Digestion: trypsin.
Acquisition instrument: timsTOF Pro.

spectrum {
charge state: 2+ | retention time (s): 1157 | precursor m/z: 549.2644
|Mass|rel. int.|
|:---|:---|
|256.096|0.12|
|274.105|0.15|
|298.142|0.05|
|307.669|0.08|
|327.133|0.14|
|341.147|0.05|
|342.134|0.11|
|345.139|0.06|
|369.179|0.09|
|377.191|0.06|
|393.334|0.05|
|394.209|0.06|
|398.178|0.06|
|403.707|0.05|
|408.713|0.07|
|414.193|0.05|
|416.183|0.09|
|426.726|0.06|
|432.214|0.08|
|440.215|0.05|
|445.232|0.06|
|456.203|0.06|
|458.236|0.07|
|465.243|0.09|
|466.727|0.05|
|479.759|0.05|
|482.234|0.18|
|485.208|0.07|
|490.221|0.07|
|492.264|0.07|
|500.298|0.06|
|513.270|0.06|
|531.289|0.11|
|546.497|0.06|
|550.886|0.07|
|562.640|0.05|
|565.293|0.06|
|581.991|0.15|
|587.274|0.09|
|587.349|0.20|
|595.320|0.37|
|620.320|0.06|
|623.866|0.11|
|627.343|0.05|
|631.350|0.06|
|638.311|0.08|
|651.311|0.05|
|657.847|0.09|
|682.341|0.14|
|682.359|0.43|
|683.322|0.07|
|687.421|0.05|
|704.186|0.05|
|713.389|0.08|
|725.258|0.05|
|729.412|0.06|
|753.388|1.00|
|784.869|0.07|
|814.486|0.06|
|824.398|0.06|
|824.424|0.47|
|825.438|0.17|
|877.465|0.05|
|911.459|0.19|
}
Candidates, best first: {"DASAASLYGSR": "confident, 99%"}
Modifications: none | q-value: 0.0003 | Residues whose order the peaks leave open: D1-A2, Y8-R11
Fragment assignments: {"753.39": "y7", "824.42": "y8", "682.36": "y6", "595.32": "y5", "911.46": "y9", "482.23": "y4", "274.11": "b3", "327.13": "b4-H2O", "256.10": "b3-H2O", "416.18": "b5", "485.21": "b6-H2O", "345.14": "b4", "377.19": "y7++", "403.71": "y8-H2O++"}